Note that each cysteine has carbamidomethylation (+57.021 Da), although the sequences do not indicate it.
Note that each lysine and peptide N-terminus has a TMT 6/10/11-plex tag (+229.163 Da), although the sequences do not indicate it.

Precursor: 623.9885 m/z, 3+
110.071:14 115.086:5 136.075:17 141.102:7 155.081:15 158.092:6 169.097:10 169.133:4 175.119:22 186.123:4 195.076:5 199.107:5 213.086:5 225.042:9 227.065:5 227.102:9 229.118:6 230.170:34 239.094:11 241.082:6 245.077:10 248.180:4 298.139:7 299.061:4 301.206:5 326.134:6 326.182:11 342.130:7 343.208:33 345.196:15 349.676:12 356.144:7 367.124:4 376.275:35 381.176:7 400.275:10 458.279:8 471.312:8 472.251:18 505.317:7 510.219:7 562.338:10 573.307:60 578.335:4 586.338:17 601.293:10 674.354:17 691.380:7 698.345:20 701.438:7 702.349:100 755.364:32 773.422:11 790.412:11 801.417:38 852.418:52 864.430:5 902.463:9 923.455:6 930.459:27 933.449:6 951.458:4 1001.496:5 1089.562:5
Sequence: AVAN[+0.9840]YDSVEEGEK
Estimated confidence: 0.99
PTMs: deamidation on N4
Chemical formula: C75[13C]8H130N16[15N]2O30
Calculated monoisotopic mass: 1868.9409 Da
Explained intensity: 22%
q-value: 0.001
Protein match: Peroxisomal multifunctional enzyme type 2 (HSD17B4, P51659)
Taxon: Homo sapiens
Assignments: 376.28 [y1], 230.17 [intact tag], 136.08 [imm(Y)], 586.34 [b4], 674.35 [y4-NH3], 562.34 [y3], 400.28 [b2], 902.46 [y6-NH3], 471.31 [b3], 505.32 [y2], 691.38 [y4], 933.45 [b7-H2O], 301.21 [b1], 864.43 [b6], 951.46 [b7]

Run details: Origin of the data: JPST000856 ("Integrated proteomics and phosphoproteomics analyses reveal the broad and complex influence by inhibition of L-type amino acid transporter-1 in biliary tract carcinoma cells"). The sample is from Homo sapiens. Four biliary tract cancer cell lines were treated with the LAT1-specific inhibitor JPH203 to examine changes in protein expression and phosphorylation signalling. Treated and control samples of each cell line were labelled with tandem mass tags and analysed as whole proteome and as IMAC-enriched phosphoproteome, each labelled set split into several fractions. The protease used was trypsin. Instrument used: Q Exactive.